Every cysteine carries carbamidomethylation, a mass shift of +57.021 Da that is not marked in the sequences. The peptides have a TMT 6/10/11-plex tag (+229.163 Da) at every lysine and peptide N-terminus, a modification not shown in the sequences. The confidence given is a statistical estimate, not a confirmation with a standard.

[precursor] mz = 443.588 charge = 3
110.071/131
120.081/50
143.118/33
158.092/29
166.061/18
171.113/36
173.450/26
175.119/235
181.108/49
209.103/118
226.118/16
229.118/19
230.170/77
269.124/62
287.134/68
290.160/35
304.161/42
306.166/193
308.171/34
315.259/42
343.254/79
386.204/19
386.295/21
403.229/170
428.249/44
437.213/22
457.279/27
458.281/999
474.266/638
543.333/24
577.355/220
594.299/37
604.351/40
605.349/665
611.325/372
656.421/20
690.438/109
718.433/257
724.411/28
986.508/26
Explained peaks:
* 175.12 = y1 +R
* 304.16 = y2 +E
* 403.23 = y3 +V
* 474.27 = y4 +A
* 611.33 = y5 +H
* 306.17 = y5++
* 724.41 = y6 +I
* 986.51 = y8 +DF
* 343.25 = b1 +I
* 458.28 = b2 +D
* 605.35 = b3 +F
* 718.43 = b4 +I
* 428.25 = b5++ +H
* 158.09 = y1-NH3
* 287.13 = y2-NH3
* 386.20 = y3-NH3
* 594.30 = y5-NH3
* 315.26 = a1
* 577.36 = a3
* 690.44 = a4
* 143.12 = internal AV-CO
* 171.11 = internal AV
* 181.11 = internal HA-CO
* 209.10 = internal HA
* 229.12 = internal VE
* 308.17 = internal HAV
* 437.21 = internal HAVE
* 110.07 = H immonium
* 120.08 = F immonium
* 230.17 = cleaved tag
Proposed sequence: IDFIHAVER (almost certain)
PTMs: only the fixed ones
Calculated monoisotopic mass: 1327.7451 Da
Intensity explained: 94%
Bond coverage: 8 of 8
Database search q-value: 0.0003

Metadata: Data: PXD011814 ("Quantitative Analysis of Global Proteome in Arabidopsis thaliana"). Species: Arabidopsis thaliana. Liquid nitrogen grinding, urea lysis, TCA precipitation, trypsin digestion, TMT 6-plex labelling, high pH RP-HPLC into 18 fractions, nanoLC-MS/MS on Q Exactive with EASY-nLC 1000. The protein sample was treated with trypsin for digestion. The measurements used Q Exactive as the mass spectrometer and HCD for fragmentation.